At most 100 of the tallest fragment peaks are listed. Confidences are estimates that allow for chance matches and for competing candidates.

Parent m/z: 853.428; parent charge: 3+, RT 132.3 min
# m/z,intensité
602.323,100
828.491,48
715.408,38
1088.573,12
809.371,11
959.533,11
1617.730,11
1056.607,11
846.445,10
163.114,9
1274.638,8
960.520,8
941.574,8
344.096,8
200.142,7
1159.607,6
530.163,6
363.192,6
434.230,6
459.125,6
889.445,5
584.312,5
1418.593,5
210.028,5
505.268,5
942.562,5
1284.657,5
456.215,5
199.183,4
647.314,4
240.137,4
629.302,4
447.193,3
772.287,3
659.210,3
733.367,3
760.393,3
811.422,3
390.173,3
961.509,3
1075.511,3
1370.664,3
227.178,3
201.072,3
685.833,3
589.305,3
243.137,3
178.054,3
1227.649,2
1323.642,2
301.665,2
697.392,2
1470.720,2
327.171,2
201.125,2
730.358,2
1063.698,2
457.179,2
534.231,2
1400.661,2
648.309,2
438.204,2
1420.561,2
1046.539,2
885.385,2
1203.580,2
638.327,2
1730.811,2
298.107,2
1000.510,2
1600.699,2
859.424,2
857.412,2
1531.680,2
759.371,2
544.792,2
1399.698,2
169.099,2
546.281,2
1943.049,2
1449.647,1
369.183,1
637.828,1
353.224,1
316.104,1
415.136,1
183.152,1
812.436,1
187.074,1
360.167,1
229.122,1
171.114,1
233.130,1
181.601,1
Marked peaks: -
Call: unassigned
Measured neutral mass: 2557.262 Da

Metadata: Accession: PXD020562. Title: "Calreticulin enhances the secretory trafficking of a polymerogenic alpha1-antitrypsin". The sample under study is from Homo sapiens. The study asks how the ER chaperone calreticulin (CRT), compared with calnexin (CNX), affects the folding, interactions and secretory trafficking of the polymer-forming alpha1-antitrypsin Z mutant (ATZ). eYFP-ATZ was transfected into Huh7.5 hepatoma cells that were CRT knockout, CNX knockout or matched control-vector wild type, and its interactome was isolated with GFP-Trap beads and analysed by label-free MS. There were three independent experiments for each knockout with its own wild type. Recorded for this sample: strain: Huh7.5; material: hepatoma cells; treatment: transfected with eYFP-ATZ; extract: GFP-Trap pull-down of eYFP-ATZ. Protein cleavage by trypsin. Fragmentation used: HCD.